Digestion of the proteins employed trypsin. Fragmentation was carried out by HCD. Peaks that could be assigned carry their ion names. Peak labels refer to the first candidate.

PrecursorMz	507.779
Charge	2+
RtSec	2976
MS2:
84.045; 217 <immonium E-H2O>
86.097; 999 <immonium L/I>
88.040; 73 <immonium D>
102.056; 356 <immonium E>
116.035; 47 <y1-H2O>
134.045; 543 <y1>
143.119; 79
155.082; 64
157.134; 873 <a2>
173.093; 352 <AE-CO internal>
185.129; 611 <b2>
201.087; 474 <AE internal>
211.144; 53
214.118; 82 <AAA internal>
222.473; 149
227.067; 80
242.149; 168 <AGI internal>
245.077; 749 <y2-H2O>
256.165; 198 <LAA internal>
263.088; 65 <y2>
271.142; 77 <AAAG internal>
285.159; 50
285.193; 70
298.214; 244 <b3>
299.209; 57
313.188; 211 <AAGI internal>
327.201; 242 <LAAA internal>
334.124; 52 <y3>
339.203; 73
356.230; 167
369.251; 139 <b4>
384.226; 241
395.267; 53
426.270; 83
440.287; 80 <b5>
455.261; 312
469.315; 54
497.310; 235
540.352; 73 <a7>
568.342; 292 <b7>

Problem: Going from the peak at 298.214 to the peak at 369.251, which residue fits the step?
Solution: Here the gap is 71.037, a match for alanine (A) with its residue mass of 71.037.

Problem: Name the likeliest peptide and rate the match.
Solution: AILAAAGIAED
Confidence: near certain, 99%
Also possible: none

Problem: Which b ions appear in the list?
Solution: b2, b3, b4, b5 and b7.

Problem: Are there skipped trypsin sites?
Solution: No.